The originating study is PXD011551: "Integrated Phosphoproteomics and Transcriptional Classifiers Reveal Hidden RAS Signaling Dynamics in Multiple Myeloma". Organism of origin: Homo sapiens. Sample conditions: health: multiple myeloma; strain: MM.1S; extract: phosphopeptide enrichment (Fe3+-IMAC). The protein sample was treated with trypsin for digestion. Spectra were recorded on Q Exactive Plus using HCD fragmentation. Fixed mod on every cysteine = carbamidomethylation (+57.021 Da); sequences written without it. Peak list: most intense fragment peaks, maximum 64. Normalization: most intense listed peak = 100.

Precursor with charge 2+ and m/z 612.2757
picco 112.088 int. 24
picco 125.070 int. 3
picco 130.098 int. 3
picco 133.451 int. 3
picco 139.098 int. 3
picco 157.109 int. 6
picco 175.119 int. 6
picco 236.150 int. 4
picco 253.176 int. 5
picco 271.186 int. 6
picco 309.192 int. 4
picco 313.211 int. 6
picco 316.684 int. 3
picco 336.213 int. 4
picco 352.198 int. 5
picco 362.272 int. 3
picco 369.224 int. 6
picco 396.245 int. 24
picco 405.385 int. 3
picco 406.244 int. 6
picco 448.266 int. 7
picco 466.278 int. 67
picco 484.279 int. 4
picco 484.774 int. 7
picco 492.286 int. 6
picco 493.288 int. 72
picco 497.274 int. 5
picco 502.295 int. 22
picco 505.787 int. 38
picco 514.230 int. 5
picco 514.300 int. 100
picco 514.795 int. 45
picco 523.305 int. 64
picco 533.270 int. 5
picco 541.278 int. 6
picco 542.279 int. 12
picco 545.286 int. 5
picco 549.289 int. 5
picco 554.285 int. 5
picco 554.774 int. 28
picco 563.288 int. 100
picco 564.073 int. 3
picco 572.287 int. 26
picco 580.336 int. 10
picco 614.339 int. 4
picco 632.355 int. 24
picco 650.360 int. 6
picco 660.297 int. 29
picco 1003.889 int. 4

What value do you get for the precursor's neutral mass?
By the relation M = (m/z − 1.00728) × 2, M is 1222.537 Da.

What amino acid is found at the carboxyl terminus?
Arginine, written R.

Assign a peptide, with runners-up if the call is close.
#1 RRT(ph)PS(ph)PPPR 99%

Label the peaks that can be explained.
175.12 y1+, 369.22 y3+, 466.28 y4+, 313.21 b2+, 157.11 y1-H2O+, 352.20 y3-NH3+, 448.27 y4-H2O+, 632.36 y6-H3PO4+, 316.68 y6-H3PO4++, 396.25 b3-H3PO4+, 660.30 b5-H3PO4+, 563.29 p-H3PO4++, 112.09 imm(R-NH3)